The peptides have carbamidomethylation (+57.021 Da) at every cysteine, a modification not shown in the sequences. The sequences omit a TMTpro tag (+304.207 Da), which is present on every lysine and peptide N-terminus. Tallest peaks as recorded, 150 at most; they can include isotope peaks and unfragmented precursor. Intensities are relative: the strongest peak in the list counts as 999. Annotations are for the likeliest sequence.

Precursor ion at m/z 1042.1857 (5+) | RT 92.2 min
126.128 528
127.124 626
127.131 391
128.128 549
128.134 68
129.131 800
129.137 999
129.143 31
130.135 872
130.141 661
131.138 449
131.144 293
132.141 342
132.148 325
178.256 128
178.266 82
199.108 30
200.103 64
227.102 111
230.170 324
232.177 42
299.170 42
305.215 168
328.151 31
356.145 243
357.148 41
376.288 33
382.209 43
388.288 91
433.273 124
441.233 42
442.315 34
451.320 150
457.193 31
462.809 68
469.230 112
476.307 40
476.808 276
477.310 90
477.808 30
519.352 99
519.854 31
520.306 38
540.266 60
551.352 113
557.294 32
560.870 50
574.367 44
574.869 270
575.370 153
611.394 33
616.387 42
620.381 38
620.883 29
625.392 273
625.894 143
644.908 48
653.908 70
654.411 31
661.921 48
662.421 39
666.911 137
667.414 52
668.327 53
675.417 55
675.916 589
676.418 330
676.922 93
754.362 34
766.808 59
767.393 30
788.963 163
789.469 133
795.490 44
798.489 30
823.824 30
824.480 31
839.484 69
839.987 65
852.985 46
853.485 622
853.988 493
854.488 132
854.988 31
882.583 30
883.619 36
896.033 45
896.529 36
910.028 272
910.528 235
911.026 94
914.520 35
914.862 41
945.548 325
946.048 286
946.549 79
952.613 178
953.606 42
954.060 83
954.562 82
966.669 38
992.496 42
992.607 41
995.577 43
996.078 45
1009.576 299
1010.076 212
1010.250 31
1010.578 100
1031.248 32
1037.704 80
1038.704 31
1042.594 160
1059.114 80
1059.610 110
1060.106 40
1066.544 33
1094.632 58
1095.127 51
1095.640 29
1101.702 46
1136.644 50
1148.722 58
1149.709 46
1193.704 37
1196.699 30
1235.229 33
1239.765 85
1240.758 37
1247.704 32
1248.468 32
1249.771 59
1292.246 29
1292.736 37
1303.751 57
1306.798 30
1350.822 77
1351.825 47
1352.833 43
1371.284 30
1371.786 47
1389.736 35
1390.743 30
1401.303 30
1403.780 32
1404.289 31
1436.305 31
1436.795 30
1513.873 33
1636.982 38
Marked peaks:
mz,ion
129.14,reporter
130.14,reporter
129.13,reporter
130.14,reporter
127.12,reporter
853.49,b10²⁺
675.92,b7²⁺
128.13,reporter
126.13,reporter
853.99,b10²⁺ isotope
131.14,reporter
127.13,reporter
132.14,reporter
676.42,b7²⁺ isotope
132.15,reporter
945.55,b12²⁺
1009.58,b13²⁺
131.14,reporter
946.05,b12²⁺ isotope
476.81,b3²⁺
625.39,b6²⁺
910.03,b11²⁺
574.87,b5²⁺
356.15,internal PEE
910.53,b11²⁺ isotope
1010.08,b13²⁺ isotope
952.61,b3
305.22,tag ion
788.96,b9²⁺
575.37,b5²⁺ isotope
451.32,y1
625.89,b6²⁺ isotope
666.91,b7-H2O²⁺
789.47,b9²⁺ isotope
854.49,b10²⁺ 2nd isotope
433.27,b1
551.35,y4²⁺
469.23,internal PEEI
227.10,internal PE
1059.61,b14²⁺ isotope
1010.58,b13²⁺ 2nd isotope
519.35,y4-CH4SO²⁺
911.03,b11²⁺ 2nd isotope
676.92,b7²⁺ 2nd isotope
477.31,b3²⁺ isotope
1239.77,y6-CH4SO
1059.11,b14²⁺
1037.70,y4-CH4SO
946.55,b12²⁺ 2nd isotope
1350.82,b7
128.13,reporter
200.10,internal AQ
540.27,internal PEEIA
1249.77,b6
1148.72,b5
1094.63,b15²⁺
1303.75,y6
668.33,internal PEEIAQ
667.41,b7-H2O²⁺ isotope
1095.13,b15²⁺ isotope
1136.64,b16-NH3²⁺
1351.83,b7 isotope
1101.70,y4
1352.83,y7-CH4SO
616.39,b6-H2O²⁺
299.17,internal AQV
357.15,internal PEE isotope
1060.11,b14²⁺ 2nd isotope
1636.98,y10-CH4SO
520.31,b2
1240.76,y6-CH4SO isotope
883.62,y2
442.32,y2²⁺
328.15,internal TPE
519.85,y4-CH4SO²⁺ isotope
854.99,b10²⁺ 3rd isotope
129.14,reporter
1038.70,y4-CH4SO isotope
457.19,internal TPEE
199.11,internal TP
477.81,b3²⁺ 2nd isotope
Shortlist:
#1 QSKPVTTPEEIAQVATISANGDKDIGNIISDAM(+15.99)KK (0.90)
Theoretical neutral mass: 5205.9238 Da
Mass error: -6.1 ppm
Explained intensity: 82%
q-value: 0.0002
Protein: 60 kDa heat shock protein, mitochondrial (Hspd1, P63038)
Protein positions: 158-192
Organism: Mus musculus
Neutral mass: 5205.892 Da

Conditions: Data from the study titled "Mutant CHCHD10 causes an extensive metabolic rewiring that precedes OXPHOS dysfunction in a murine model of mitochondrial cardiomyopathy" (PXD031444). The sample under study is from Mus musculus. Experimental condition: material: heart. The sample was digested using trypsin. Note that the data were acquired on Orbitrap Fusion Lumos with HCD fragmentation.